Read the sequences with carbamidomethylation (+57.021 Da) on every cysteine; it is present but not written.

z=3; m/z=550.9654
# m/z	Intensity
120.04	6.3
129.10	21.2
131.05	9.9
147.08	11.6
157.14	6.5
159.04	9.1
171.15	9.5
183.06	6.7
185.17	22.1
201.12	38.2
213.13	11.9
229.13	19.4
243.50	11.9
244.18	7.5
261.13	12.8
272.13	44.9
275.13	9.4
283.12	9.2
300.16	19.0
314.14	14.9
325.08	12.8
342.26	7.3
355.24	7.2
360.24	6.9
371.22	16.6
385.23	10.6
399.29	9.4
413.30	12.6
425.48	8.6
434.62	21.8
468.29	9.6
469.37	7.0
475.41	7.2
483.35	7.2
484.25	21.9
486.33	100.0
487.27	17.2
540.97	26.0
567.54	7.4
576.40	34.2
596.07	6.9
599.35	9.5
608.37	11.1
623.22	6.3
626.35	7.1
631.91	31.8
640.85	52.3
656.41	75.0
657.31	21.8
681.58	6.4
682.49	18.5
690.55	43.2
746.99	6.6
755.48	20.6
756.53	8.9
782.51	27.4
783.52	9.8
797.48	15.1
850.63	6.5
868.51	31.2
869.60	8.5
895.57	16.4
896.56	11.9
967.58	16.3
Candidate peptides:
#1 [Carbamyl]-DLVEALVADGHKVNK (confidence 80%)
#2 something else (confidence 20%)
Neutral mass: 1649.874 Da
Interpreted peaks: y1 +K 147.08, y2 +N 261.13, y3 +V 360.24, y6 +GHK 682.49, y7 +D 797.48, y7^2 399.29, y8 +A 868.51, y9 +V 967.58, y9^2 484.25, y10^2 +L 540.97, y11^2 +A 576.40, y12^2 +E 640.85, y13^2 +V 690.55, y14^2 +L 746.99, b1 +[Carbamyl]-D 159.04, b2 +L 272.13, b3 +V 371.22, y1-18 129.10, y5-17 608.37, y9-18^2 475.41, y11-18^2 567.54, y12-18^2 631.91, y13-18^2 681.58, a1 131.05, a6 656.41, y8+i 869.60

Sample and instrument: Species listed for the study: Rhizobium sp. Leaf68 and Sphingomonas sp. Leaf257. Cleaved with trypsin. Instrument: Orbitrap Fusion, HCD. Fragment masses are of low resolution, good to about 0.5 m/z.